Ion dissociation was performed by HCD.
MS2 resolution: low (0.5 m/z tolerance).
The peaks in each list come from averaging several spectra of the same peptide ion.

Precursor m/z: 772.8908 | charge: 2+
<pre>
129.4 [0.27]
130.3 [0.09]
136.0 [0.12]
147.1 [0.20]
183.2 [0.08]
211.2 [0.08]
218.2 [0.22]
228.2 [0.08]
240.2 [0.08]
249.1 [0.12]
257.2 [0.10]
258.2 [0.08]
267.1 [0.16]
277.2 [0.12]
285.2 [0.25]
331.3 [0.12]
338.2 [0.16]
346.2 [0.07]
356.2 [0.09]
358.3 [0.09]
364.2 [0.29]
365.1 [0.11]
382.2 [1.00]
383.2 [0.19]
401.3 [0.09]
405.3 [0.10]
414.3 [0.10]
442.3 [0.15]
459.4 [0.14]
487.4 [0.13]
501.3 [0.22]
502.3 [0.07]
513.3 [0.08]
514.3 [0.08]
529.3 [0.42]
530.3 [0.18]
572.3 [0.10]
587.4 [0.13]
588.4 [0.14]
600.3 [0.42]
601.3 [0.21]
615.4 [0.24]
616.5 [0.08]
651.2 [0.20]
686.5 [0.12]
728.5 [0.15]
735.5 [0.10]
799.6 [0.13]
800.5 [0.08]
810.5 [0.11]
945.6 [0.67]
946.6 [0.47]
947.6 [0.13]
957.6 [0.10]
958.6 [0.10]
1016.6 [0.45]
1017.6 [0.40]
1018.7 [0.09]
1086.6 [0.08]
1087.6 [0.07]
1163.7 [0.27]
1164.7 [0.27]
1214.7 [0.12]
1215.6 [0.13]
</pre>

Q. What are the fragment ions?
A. y1+ (147.1); y2+ (218.2); y3+ (331.3); y4+ (459.4); y5+ (588.4); y6+ (735.5); y8+ (945.6); y9+ (1016.6); y10+ (1163.7); y11++ (651.2); b3+ (382.2); b4+ (529.3); b5+ (600.3); b7+ (810.5); b8+ (957.6); b9+ (1086.6); b10+ (1214.7); y4-NH3+ (442.3); b3-H2O+ (364.2); a4+ (501.3); a5+ (572.3); b3+ 13C (383.2); b4+ 13C (530.3); b5+ 13C (601.3); y8+ 13C (946.6)

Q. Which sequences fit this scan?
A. DEHFAPLFEQIAK - 99%